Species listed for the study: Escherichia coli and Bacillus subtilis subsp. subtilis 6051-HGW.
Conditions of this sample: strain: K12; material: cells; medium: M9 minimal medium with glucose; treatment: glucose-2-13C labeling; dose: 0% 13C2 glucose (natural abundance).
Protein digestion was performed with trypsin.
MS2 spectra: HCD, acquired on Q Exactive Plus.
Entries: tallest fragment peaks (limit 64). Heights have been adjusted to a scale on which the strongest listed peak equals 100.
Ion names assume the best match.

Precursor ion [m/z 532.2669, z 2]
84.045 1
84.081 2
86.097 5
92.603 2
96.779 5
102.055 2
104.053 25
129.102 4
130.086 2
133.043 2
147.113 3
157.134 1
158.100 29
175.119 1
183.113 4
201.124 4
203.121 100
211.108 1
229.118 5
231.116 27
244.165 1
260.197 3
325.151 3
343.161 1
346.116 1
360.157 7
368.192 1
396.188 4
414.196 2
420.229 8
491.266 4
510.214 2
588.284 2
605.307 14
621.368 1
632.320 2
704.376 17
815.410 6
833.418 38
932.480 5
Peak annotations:
147.113  y1 +K
260.197  y2 +L
420.229  y3 +C[Carbamidomethyl]
491.266  y4 +A
605.307  y5 +N
704.376  y6 +V
833.418  y7 +E
932.480  y8 +V
231.116  b2 +MV
360.157  b3 +E
129.102  y1-H2O
130.086  y1-NH3
588.284  y5-NH3
815.410  y7-H2O
203.121  a2
201.124  internal VE-CO
211.108  internal VE-H2O
229.118  internal VE
325.151  internal EVN-H2O
343.161  internal EVN
346.116  internal NAC[Carbamidomethyl]
414.196  internal EVNA
84.045  E-H2O immonium
84.081  K-NH3 immonium
86.097  L/I immonium
102.055  E immonium
104.053  M immonium
133.043  C(cam) immonium
Best match: MVEVNAC[Carbamidomethyl]LK
Posterior probability: 0.99
Close rivals: -
Modified residues: carbamidomethylation on C7 | Bond coverage: 8 of 8 | Protein: Phosphoenolpyruvate carboxylase (ppc, Q8X743)